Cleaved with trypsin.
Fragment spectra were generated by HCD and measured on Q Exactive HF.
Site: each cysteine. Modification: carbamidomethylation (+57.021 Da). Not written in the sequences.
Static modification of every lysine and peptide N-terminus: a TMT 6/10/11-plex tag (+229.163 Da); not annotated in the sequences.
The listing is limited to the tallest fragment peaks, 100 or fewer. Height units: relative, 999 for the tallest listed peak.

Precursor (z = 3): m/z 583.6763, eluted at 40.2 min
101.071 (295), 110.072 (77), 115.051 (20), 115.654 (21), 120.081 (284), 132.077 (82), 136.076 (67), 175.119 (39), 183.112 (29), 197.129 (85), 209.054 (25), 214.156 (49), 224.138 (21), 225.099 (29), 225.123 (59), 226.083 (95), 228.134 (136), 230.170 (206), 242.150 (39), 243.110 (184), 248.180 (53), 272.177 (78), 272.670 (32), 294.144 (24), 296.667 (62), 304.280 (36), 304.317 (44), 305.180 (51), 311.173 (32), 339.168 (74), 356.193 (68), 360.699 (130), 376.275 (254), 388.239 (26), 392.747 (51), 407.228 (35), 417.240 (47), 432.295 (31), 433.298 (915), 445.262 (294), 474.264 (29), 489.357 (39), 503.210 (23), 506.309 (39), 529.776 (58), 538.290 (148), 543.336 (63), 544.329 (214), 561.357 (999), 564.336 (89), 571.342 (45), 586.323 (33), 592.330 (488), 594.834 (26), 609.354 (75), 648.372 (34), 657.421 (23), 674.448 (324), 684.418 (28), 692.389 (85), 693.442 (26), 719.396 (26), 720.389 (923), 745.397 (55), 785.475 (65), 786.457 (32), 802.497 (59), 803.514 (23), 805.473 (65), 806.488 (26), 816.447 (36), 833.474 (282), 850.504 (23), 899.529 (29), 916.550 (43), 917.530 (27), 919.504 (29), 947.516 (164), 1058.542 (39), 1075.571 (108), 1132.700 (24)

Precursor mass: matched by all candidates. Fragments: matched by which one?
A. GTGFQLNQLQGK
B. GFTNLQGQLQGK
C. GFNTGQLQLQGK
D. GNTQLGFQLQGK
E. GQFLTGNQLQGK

GTGFQLNQLQGK, labeled A.

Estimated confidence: 0.99
Peak identities: 101.071 -> Q immonium, 120.081 -> F immonium, 214.156 -> int(QL-CO), 228.134 -> int(LN), 230.170 -> cleaved tag, 242.150 -> int(QL), 243.110 -> int(NQ), 272.670 -> y3-NH3²⁺, 356.193 -> int(QLN), 376.275 -> y1, 388.239 -> b2, 433.298 -> y2, 445.262 -> b3, 544.329 -> y3-NH3, 561.357 -> y3, 564.336 -> a4, 592.330 -> b4, 657.421 -> y4-NH3, 720.389 -> b5, 785.475 -> y5-NH3, 802.497 -> y5, 805.473 -> a6, 816.447 -> b6-NH3, 833.474 -> b6, 916.550 -> y6, 947.516 -> b7, 1058.542 -> b8-NH3, 1075.571 -> b8